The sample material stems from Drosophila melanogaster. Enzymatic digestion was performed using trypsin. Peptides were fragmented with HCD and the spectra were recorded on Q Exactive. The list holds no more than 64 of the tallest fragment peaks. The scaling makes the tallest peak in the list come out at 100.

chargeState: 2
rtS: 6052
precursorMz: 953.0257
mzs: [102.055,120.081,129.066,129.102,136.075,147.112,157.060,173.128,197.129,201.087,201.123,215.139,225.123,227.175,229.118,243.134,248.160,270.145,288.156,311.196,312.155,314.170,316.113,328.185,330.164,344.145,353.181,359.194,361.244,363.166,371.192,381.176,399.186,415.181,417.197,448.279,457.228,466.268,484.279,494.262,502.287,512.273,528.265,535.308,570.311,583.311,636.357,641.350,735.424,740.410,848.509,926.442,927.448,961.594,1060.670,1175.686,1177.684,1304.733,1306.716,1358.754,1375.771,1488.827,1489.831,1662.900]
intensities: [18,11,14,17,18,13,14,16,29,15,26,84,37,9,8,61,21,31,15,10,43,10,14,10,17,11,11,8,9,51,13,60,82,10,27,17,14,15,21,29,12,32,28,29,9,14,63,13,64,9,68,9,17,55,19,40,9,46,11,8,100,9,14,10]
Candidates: {"ELSSIAEDVIIVTSSLTK": "high"}
Elemental formula: C83H145N19O31
Calculated mass: 1904.0354 Da
Precursor error: +0.8 ppm
Matched intensity: 73%
Precursor neutral mass: 1904.037 Da
Stretches of unproven order: E1-L2
Interpreted peaks:
- 102.055: a1
- 129.102: y1-H2O
- 147.112: y1
- 173.128: internal-LS-CO
- 201.087: internal-AE
- 201.123: internal-LS
- 215.139: a2
- 225.123: b2-H2O
- 227.175: internal-II
- 243.134: b2
- 248.160: y2
- 270.145: internal-LSS-H2O
- 288.156: internal-LSS
- 312.155: b3-H2O
- 314.170: internal-IAE
- 316.113: internal-AED
- 328.185: internal-DVI
- 330.164: b3
- 344.145: internal-EDV
- 359.194: internal-SSIA
- 361.244: y3
- 399.186: b4-H2O
- 415.181: internal-AEDV
- 417.197: b4
- 448.279: y4
- 457.228: internal-EDVI
- 512.273: b5-H2O
- 535.308: y5
- 583.311: b6-H2O
- 636.357: y6
- 735.424: y7
- 848.509: y8
- 926.442: b9-H2O
- 961.594: y9
- 1060.670: y10
- 1175.686: y11
- 1304.733: y12
- 1358.754: y13-NH3
- 1375.771: y13
- 1662.900: y16